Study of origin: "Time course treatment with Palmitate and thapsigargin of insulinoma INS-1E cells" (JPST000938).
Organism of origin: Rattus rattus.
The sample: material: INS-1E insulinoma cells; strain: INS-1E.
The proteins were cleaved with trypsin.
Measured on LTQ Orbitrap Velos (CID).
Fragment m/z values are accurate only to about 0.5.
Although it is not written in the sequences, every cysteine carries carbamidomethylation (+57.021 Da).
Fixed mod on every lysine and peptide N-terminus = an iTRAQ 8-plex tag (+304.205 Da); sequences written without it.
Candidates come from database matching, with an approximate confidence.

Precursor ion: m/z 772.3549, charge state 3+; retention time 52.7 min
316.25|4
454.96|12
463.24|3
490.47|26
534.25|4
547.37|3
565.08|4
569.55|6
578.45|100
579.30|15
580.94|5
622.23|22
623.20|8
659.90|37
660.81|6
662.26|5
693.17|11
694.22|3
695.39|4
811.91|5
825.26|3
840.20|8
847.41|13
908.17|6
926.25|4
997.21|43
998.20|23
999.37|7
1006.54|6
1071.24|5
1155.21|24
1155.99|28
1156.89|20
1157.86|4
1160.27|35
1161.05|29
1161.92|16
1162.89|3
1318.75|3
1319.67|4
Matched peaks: 547.37 (b2), 565.08 (y4), 578.45 (y9++), 622.23 (y5), 623.20 (y5 M+1), 659.90 (y10++), 662.26 (b3), 693.17 (y6), 694.22 (y6 M+1), 695.39 (y11++), 811.91 (b10++), 825.26 (b4), 840.20 (y7), 847.41 (b11++), 926.25 (b5), 997.21 (b6 or b14-H2O++), 1006.54 (b14++), 1155.21 (y9), 1160.27 (b7)
Match: EIDYTAYPW[+31.9898]FAGNM[+15.9949]ER
Confidence in the match: probable
Mods: dioxidation on W9 and oxidation on M14
Theoretical neutral mass: 2314.0519 Da
Precursor error: -3.9 ppm
Explained intensity: 60%
Residues the ladder does not order: E1-I2, P8-W9, N13-M14, E15-R16